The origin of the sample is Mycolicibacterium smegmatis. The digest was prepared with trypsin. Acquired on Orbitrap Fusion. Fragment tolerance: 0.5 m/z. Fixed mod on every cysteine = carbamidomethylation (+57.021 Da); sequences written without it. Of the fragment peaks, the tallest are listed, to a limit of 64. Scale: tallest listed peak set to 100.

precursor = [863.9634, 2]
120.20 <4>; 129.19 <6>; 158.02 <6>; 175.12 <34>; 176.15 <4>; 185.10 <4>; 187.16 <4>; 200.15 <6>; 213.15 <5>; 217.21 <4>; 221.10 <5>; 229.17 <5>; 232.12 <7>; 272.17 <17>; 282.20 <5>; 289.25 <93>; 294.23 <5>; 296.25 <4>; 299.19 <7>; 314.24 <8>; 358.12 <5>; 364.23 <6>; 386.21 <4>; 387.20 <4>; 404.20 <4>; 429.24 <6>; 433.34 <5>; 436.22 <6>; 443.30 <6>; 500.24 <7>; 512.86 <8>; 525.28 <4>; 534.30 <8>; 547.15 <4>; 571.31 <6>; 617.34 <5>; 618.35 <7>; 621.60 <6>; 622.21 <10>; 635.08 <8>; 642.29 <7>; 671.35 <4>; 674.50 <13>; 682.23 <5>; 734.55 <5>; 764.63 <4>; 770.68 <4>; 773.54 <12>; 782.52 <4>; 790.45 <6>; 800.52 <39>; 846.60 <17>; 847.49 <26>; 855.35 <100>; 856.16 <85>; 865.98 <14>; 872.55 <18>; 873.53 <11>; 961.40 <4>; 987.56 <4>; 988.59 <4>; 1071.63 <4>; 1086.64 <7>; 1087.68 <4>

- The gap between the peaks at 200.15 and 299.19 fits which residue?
  gap=99.04; residue=valine (V); residue mass=99.07

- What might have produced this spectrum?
  QAVGERVDVVGGNVATR [0.99]

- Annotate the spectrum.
  175.12 y1, 872.55 y9, 674.50 y7, 773.54 y8, 873.53 y9 isotope, 622.21 y12++, 299.19 b3, 1086.64 y11, 429.24 y4-NH3, 200.15 b2, 617.34 y6, 282.20 b3-NH3, 987.56 y10, 1087.68 y11 isotope

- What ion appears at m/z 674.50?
  The signal at m/z 674.50 corresponds to y7, namely the last 7 residues (GGNVATR), charge 1+.

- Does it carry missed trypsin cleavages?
  Yes, 1: after R6.

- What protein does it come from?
  Inosine-5'-monophosphate dehydrogenase (guaB, I7G4D6), residues 336 to 352.